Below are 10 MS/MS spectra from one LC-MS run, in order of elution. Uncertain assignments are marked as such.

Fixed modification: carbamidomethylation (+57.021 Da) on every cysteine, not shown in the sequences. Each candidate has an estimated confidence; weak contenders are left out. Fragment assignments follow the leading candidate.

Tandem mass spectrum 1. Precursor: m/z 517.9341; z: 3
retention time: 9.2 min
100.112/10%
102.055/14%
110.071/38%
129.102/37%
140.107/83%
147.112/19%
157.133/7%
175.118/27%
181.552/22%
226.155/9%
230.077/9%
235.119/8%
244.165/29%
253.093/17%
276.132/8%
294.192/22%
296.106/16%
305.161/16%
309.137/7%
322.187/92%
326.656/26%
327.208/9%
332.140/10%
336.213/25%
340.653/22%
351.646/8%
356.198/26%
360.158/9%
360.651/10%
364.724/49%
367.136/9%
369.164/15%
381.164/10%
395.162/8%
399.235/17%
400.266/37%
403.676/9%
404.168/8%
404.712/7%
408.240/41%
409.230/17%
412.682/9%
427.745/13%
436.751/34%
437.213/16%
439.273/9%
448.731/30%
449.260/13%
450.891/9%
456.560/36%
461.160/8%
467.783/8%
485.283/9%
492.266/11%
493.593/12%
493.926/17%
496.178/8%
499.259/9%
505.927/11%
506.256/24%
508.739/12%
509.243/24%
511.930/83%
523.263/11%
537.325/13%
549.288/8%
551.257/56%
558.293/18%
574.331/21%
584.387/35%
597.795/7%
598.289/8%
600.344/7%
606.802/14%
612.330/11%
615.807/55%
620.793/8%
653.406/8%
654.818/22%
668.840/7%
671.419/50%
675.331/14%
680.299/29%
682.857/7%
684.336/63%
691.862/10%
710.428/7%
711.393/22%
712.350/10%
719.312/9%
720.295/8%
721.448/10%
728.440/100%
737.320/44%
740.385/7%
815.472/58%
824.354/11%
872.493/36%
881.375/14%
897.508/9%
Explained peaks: 147.112 = y1, 244.165 = y2, 400.266 = y3, 584.387 = y4, 671.419 = y5, 336.213 = y5(2+), 728.440 = y6, 364.724 = y6(2+), 815.472 = y7, 408.240 = y7(2+), 872.493 = y8, 436.751 = y8(2+), 558.293 = y10(2+), 615.807 = y11(2+), 684.336 = y12(2+), 456.560 = y12(3+), 322.187 = b2, 437.213 = b3, 551.257 = b4, 276.132 = b4(2+), 680.299 = b5, 340.653 = b5(2+), 737.320 = b6, 369.164 = b6(2+), 824.354 = b7, 412.682 = b7(2+), 881.375 = b8, 654.818 = b11(2+), 129.102 = y1-18, 226.155 = y2-18, 653.406 = y5-18, 327.208 = y5-18(2+), 710.428 = y6-18, 399.235 = y7-18(2+), 427.745 = y8-18(2+), 492.266 = y9-18(2+), 549.288 = y10-18(2+), 606.802 = y11-18(2+), 675.331 = y12-18(2+), 305.161 = b2-17, 332.140 = b5-17(2+), 719.312 = b6-18, 720.295 = b6-17, 360.158 = b6-18(2+), 360.651 = b6-17(2+), 403.676 = b7-18(2+), 404.168 = b7-17(2+), 157.133 = a1, 294.192 = a2, 523.263 = a4, 511.930 = p-18(3+), 230.077 = int DN, 253.093 = int HD, 367.136 = int HDN, 485.283 = int GSK[+56.0262]R, 496.178 = int HDNE, 102.055 = imm E, 110.071 = imm H
Peptide matches:
1. K[+56.0262]HDNEGSGSK[+56.0262]RPK (confidence 0.50)
2. [+56.0262]-KHDNEGSGSK[+56.0262]RPK (confidence 0.40)

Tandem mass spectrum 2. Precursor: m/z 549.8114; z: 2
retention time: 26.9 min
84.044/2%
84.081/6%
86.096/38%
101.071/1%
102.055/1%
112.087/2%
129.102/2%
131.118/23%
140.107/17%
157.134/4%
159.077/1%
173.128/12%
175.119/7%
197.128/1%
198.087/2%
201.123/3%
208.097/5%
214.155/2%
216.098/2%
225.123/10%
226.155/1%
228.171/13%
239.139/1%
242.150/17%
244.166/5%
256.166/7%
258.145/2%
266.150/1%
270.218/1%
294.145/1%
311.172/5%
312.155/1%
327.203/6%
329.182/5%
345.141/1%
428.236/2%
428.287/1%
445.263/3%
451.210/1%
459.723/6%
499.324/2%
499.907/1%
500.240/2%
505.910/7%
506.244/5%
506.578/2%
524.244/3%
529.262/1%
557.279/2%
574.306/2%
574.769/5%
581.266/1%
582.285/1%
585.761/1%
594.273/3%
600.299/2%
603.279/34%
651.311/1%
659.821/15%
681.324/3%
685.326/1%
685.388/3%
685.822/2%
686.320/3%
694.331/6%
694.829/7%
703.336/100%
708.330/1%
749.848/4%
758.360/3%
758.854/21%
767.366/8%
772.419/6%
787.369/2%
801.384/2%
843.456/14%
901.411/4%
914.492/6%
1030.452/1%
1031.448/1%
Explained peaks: 244.166 = y2, 428.287 = y3, 499.324 = y4, 685.388 = y6, 772.419 = y7, 843.456 = y8, 914.492 = y9, 256.166 = b2, 327.203 = b3, 600.299 = b6, 428.236 = b8(2+), 129.102 = y1-18, 226.155 = y2-18, 239.139 = b2-17, 582.285 = b6-18, 157.134 = a1, 228.171 = a2, 84.044 = imm E-18, 84.081 = imm K-17, 102.055 = imm E
Peptide matches:
1. K[+56.0262]AASGEAK[+56.0262]PK (confidence 0.40)
2. anything else (confidence 0.60)

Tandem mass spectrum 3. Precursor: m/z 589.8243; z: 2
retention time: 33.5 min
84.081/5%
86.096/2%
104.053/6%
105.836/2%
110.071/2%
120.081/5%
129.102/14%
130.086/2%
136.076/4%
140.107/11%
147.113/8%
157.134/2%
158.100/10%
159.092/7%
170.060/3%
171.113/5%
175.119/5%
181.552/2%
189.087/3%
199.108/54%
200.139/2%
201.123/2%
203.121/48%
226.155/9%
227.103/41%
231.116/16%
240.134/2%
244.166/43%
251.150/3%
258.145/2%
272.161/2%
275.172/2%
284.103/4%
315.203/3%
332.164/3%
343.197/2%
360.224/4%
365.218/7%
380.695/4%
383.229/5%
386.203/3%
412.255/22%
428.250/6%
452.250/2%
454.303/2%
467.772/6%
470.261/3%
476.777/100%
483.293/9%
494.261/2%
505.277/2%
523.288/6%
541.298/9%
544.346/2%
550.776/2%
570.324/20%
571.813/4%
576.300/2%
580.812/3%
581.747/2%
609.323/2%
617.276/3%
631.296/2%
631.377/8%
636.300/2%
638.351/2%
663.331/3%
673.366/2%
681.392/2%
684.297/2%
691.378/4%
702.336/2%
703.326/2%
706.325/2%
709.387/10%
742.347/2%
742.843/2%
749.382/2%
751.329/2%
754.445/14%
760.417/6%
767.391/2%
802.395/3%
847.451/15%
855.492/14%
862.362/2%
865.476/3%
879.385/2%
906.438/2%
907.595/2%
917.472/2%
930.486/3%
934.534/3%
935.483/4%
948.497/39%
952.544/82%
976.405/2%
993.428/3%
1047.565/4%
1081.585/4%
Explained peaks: 147.113 = y1, 244.166 = y2, 315.203 = y3, 412.255 = y4, 483.293 = y5, 570.324 = y6, 754.445 = y7, 855.492 = y8, 428.250 = y8(2+), 952.544 = y9, 476.777 = y9(2+), 1081.585 = y10, 541.298 = y10(2+), 227.103 = b2, 609.323 = b5, 767.391 = b7, 935.483 = b9, 129.102 = y1-18, 130.086 = y1-17, 226.155 = y2-18, 934.534 = y9-18, 467.772 = y9-18(2+), 749.382 = b7-18, 917.472 = b9-18, 199.108 = a2, 240.134 = int APA, 272.161 = int K[+56.0262]S, 343.197 = int K[+56.0262]SA, 365.218 = int PTK[+56.0262]-18, 383.229 = int PTK[+56.0262], 470.261 = int PTK[+56.0262]S, 638.351 = int PTK[+56.0262]SAP, 84.081 = imm K-17
Peptide matches:
1. PEPTK[+56.0262]SAPAPK (confidence 0.90)

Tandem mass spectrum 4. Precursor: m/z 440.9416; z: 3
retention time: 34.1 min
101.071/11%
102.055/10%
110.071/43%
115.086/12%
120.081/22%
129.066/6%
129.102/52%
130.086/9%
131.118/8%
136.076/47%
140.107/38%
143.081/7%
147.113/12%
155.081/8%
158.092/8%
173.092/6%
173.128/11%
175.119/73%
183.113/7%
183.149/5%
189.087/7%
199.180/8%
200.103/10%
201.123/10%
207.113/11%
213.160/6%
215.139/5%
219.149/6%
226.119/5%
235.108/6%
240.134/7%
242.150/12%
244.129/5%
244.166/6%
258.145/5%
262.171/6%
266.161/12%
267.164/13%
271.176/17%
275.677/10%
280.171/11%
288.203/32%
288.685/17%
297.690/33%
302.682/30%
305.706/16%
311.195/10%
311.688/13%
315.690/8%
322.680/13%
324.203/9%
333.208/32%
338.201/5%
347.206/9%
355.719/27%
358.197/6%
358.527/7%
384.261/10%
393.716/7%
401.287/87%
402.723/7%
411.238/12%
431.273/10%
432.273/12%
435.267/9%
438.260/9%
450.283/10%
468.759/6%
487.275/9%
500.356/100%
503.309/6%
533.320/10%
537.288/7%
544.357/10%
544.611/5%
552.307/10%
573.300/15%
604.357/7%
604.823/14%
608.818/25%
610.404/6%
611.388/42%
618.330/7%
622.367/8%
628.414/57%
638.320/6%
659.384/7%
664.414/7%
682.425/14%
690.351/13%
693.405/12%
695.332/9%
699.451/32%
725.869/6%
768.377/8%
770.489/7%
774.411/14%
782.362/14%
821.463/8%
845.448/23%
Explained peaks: 175.119 = y1, 288.203 = y2, 401.287 = y3, 500.356 = y4, 628.414 = y5, 699.451 = y6, 770.489 = y7, 266.161 = b2, 450.283 = b3, 622.367 = b5, 311.688 = b5(2+), 693.405 = b6, 347.206 = b6(2+), 821.463 = b7, 411.238 = b7(2+), 158.092 = y1-17, 271.176 = y2-17, 384.261 = y3-17, 611.388 = y5-17, 682.425 = y6-17, 432.273 = b3-18, 533.320 = b4-18, 267.164 = b4-18(2+), 604.357 = b5-18, 302.682 = b5-18(2+), 338.201 = b6-18(2+), 402.723 = b7-17(2+), 435.267 = p-17(3+), 115.086 = int AA-28, 143.081 = int AA, 155.081 = int TA-18, 173.092 = int TA, 200.103 = int AQ, 213.160 = int VL, 226.119 = int TAA-18, 244.129 = int TAA, 101.071 = imm Q, 110.071 = imm H
Peptide matches:
1. HKK[+56.0262]TAAQVLIR (confidence 0.90)

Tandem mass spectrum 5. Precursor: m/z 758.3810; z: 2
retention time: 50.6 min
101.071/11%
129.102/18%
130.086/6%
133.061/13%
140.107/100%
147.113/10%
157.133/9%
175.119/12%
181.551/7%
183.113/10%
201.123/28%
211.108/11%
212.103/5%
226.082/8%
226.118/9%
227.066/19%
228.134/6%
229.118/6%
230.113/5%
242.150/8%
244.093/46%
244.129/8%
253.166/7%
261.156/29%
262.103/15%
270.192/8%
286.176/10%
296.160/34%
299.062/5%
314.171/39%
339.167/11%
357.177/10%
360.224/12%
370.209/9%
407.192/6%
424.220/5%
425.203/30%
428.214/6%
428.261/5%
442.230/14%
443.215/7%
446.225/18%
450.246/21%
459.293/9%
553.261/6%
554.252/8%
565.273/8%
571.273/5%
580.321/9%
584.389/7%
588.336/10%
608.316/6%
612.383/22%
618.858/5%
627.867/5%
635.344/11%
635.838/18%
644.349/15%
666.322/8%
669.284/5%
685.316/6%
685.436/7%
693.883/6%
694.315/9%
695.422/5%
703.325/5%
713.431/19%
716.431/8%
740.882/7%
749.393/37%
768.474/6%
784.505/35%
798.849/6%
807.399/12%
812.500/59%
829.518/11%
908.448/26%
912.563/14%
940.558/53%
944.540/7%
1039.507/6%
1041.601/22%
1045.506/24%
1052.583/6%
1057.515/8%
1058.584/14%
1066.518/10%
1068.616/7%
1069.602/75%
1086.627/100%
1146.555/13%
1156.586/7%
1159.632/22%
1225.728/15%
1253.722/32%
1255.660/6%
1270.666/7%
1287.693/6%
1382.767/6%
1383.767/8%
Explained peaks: 175.119 = y1, 450.246 = y3, 565.273 = y4, 694.315 = y5, 807.399 = y6, 908.448 = y7, 1045.506 = y8, 1146.555 = y9, 666.322 = y11(2+), 242.150 = b2, 370.209 = b3, 608.316 = b5, 1066.518 = b9, 157.133 = a1, 580.321 = a5, 101.071 = imm Q
Peptide matches:
1. K[+56.0262]GQTHTLEDFQR (confidence 0.40)
2. anything else (confidence 0.60)

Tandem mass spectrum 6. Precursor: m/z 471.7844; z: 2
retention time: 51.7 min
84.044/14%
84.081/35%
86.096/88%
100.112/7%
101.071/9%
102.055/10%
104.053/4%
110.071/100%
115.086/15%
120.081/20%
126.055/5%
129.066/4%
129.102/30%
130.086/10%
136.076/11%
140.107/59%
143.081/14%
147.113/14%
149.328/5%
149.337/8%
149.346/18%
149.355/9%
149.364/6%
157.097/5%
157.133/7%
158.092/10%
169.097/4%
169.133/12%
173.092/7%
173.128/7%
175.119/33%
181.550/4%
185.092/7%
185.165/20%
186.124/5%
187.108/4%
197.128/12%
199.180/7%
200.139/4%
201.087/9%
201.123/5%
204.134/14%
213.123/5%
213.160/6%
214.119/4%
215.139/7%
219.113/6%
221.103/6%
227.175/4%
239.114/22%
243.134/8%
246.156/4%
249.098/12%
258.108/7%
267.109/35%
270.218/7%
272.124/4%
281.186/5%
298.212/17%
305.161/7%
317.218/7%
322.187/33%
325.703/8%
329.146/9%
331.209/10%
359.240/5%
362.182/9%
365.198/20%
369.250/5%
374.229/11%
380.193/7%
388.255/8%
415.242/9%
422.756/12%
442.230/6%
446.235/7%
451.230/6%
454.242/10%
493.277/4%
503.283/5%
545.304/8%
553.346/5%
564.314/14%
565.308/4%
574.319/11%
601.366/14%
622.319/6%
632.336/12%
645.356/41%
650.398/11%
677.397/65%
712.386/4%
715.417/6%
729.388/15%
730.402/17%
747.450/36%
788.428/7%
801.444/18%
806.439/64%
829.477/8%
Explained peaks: 147.113 = y1, 204.134 = y2, 317.218 = y3, 388.255 = y4, 503.283 = y5, 574.319 = y6, 645.356 = y7, 829.477 = y8, 415.242 = y8(2+), 298.212 = b2, 369.250 = b3, 129.102 = y1-18, 130.086 = y1-17, 186.124 = y2-18, 187.108 = y2-17, 281.186 = b2-17, 270.218 = a2, 84.081 = imm K-17, 86.096 = imm L/I
Peptide matches:
1. LK[+56.0262]AADALGK (confidence 0.75)
2. anything else (confidence 0.25)

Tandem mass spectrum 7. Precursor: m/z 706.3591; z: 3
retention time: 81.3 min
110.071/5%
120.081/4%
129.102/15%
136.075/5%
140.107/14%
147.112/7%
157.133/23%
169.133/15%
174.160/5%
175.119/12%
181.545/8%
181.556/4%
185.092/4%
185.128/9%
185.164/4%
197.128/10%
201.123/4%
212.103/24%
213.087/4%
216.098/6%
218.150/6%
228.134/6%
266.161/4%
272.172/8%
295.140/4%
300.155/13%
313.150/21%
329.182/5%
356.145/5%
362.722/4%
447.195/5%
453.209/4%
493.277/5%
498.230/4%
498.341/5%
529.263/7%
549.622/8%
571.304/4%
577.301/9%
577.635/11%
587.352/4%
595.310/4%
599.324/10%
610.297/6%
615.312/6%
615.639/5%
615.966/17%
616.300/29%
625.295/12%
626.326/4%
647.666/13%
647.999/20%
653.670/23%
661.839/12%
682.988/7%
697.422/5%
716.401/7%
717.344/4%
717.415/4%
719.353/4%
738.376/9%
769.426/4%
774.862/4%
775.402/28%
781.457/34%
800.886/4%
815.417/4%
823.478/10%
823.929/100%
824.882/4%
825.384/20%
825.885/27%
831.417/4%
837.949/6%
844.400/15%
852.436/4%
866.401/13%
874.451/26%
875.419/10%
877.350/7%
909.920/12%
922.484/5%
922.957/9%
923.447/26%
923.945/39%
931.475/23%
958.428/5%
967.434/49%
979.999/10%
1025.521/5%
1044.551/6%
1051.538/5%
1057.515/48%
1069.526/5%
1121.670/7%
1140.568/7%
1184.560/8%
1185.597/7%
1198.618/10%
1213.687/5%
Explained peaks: 175.119 = y1, 272.172 = y2, 498.341 = y4, 362.722 = y6(2+), 781.457 = y7, 1025.521 = y9, 775.402 = y14(2+), 823.929 = y15(2+), 874.451 = y16(2+), 931.475 = y17(2+), 979.999 = y18(2+), 653.670 = y18(3+), 923.447 = b18(2+), 815.417 = y15-17(2+), 922.957 = y17-17(2+), 453.209 = b5-18, 228.134 = a3, 295.140 = int PNT-18, 313.150 = int PNT, 923.945 = b18(2+) 13C
Peptide matches:
1. ASPNTPPGRVDEN[+0.9840]GPELLPR (confidence 0.98)

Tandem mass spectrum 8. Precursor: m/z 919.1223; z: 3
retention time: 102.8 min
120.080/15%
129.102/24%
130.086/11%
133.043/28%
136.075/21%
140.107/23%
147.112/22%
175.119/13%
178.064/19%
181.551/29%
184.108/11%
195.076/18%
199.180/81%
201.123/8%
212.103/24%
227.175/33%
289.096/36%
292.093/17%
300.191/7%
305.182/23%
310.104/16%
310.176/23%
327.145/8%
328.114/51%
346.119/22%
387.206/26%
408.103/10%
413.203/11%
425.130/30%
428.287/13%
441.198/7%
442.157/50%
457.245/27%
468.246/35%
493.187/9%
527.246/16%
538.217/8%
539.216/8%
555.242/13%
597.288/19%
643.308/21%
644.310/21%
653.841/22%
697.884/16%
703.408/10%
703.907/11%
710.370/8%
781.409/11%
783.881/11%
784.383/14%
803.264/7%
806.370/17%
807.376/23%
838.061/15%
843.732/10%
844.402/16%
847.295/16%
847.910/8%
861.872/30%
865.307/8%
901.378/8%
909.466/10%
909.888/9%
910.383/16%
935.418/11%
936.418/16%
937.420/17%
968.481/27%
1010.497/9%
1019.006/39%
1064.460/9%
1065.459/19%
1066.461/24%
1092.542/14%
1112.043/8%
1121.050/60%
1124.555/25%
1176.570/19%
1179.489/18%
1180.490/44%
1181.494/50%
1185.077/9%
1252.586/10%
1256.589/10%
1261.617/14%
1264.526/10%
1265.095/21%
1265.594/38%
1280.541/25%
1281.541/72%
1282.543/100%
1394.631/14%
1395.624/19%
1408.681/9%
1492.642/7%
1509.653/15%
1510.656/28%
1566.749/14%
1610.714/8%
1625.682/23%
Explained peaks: 147.112 = y1, 305.182 = y3, 468.246 = y4, 597.288 = y5, 710.370 = y6, 781.409 = y7, 909.466 = y8, 1124.555 = y10, 1261.617 = y11, 1408.681 = y12, 1566.749 = y14, 783.881 = y14(2+), 847.910 = y15(2+), 968.481 = y17(2+), 1019.006 = y18(2+), 1092.542 = y19(2+), 1121.050 = y20(2+), 1185.077 = y21(2+), 1265.095 = y22(2+), 843.732 = y22(3+), 227.175 = b2, 387.206 = b3, 129.102 = y1-18, 130.086 = y1-17, 1010.497 = y18-17(2+), 1112.043 = y20-18(2+), 1176.570 = y21-17(2+), 1256.589 = y22-17(2+), 199.180 = a2, 346.119 = int CQG, 493.187 = int CQGF, 120.080 = imm F, 133.043 = imm C(cam), 136.075 = imm Y, 784.383 = y14(2+) 13C, 1265.594 = y22(2+) 13C
Peptide matches:
1. IICQGFTGK[+56.0262]QGTFHSQQALEYGTK (confidence 0.90)

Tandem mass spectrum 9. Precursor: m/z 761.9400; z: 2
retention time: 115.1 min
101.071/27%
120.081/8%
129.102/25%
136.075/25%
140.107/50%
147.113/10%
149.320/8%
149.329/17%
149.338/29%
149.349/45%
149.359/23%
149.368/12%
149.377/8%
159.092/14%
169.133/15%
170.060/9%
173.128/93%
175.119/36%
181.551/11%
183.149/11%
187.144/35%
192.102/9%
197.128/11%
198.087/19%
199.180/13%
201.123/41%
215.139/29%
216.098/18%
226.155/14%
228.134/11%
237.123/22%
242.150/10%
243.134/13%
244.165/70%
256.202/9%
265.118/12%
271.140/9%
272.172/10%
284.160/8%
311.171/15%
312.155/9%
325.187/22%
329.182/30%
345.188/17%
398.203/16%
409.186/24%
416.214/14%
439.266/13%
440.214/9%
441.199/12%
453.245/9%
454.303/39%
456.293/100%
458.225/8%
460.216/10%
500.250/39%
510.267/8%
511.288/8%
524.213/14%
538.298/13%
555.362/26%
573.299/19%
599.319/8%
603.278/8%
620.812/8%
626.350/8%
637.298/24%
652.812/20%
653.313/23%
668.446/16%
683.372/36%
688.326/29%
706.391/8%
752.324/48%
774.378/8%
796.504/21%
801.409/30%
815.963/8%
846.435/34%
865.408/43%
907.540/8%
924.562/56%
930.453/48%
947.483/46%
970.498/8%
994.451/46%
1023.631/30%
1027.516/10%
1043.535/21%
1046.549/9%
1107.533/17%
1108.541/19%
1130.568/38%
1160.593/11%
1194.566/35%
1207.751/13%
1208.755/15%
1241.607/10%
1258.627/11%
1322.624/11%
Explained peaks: 175.119 = y1, 456.293 = y3, 555.362 = y4, 668.446 = y5, 796.504 = y6, 924.562 = y7, 1023.631 = y8, 1207.751 = y9, 500.250 = b3, 599.319 = b4, 439.266 = y3-17, 907.540 = y7-17, 101.071 = imm Q, 159.092 = imm W, 1208.755 = y9 13C
Peptide matches:
1. WEK[+56.0262]VQQLVPK[+56.0262]R (confidence 0.90)

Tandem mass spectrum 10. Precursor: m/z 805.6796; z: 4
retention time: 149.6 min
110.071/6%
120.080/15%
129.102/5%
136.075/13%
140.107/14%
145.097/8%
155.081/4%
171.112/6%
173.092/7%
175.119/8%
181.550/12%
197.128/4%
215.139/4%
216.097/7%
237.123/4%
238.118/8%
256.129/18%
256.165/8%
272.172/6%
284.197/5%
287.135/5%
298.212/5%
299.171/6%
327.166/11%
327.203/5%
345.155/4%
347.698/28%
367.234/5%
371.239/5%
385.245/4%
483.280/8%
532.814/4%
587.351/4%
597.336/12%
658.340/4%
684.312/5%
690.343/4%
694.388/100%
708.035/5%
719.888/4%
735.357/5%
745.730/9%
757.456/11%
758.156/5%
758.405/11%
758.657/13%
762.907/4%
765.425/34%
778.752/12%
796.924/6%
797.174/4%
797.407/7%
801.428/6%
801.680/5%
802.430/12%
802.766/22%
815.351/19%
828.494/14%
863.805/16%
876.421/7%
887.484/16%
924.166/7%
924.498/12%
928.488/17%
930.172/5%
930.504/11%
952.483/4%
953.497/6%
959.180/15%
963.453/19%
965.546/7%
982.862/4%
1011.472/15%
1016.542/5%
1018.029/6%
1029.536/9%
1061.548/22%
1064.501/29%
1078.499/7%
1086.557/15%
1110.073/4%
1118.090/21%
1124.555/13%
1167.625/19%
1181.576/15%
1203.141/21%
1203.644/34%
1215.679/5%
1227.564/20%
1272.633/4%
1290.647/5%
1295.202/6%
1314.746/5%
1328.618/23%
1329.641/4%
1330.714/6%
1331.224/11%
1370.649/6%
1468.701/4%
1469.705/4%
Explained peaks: 175.119 = y1, 587.351 = y5, 757.456 = y7, 828.494 = y8, 965.546 = y9, 483.280 = y9(2+), 532.814 = y10(2+), 597.336 = y11(2+), 1018.029 = y18(2+), 1061.548 = y19(2+), 708.035 = y19(3+), 1118.090 = y20(2+), 745.730 = y20(3+), 1167.625 = y21(2+), 778.752 = y21(3+), 1203.141 = y22(2+), 802.430 = y22(3+), 1295.202 = y23(2+), 863.805 = y23(3+), 1330.714 = y24(2+), 887.484 = y24(3+), 930.172 = y25(3+), 959.180 = y26(3+), 982.862 = y27(3+), 1016.542 = y28(3+), 173.092 = b2, 155.081 = b2-18, 256.129 = b3-18, 327.166 = b4-18, 145.097 = a2, 801.428 = p-17(4+), 284.197 = int AVL, 287.135 = int ASQ, 299.171 = int AGLG, 327.203 = int AK[+56.0262]A, 110.071 = imm H, 801.680 = p-17(4+) 13C, 802.766 = y22(3+) 13C, 930.504 = y25(3+) 13C, 1203.644 = y22(2+) 13C, 1331.224 = y24(2+) 13C
Peptide matches:
1. ATTASQAK[+56.0262]AVLSAEQLRDEEVHAGLGELLR (confidence 0.90)

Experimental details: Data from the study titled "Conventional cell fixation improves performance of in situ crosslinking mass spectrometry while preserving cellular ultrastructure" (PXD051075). Organisms in this study: Escherichia coli and Homo sapiens. Experimental condition: strain: A549; material: cells; treatment: 4% formaldehyde fixation; dose: 1 mM labeling reagent; time: 30 min labeling; medium: Ham's F-12K with 10% FBS. Proteolysis was carried out with trypsin. MS2 spectra: HCD, acquired on Orbitrap Eclipse.